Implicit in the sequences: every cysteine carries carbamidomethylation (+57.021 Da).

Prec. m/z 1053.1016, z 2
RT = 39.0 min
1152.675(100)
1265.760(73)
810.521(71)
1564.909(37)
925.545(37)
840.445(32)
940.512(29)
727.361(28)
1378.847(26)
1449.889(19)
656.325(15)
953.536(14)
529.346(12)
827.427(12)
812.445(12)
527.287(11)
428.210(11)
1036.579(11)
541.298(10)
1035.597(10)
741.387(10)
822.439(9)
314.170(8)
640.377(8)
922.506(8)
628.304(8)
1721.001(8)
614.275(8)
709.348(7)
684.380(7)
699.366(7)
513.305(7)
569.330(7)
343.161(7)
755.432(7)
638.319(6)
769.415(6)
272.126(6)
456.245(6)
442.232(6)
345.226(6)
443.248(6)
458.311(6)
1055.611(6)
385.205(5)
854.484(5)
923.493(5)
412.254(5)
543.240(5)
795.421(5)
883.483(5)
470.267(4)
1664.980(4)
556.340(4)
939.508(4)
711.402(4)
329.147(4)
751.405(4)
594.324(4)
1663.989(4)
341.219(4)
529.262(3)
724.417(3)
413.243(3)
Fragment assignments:
y_3 +VAR: 345.226
y_4 +L: 458.311
y_5 +A: 529.346
y_8 +PAI: 810.521
y_9 +D: 925.545
y_11 +VQ: 1152.675
y_12 +I: 1265.760
y_13 +L: 1378.847
y_14 +A: 1449.889
y_15 +D: 1564.909
y_16 +V: 1663.989
y_17 +G: 1721.001
b_3 +IAE: 314.170
b_4 +A: 385.205
b_5 +G: 442.232
b_6 +V: 541.298
b_7 +D: 656.325
b_8 +A: 727.361
b_9 +L: 840.445
b_10 +I: 953.536
y_10-H2O: 1035.597
y_10-NH3: 1036.579
b_7-H2O: 638.319
b_8-H2O: 709.348
b_9-H2O: 822.439
a_6: 513.305
a_8: 699.366
int AEA: 272.126
int AEAG: 329.147
int IVQ: 341.219
int VQD: 343.161
int DALI: 413.243
int IVQD: 456.245
y_16 isotope: 1664.980
Suggested sequence: IAEAGVDALIVQDPAIALVAR, probability 99%
Mods: none
Monoisotopic mass: 2104.1892 Da
Error: -0.3 ppm
Share of listed intensity explained: 74%
Organism: Myxococcus xanthus
Order not shown by the fragments: I1-E3, V11-Q12, P14-I16, V19-R21

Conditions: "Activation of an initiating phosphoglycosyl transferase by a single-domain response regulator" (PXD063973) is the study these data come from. The sample is from Myxococcus xanthus DK 1622. Sample conditions: strain: DK1622 background; material: cells. Digestion: trypsin. Setup: Orbitrap Exploris 480, HCD.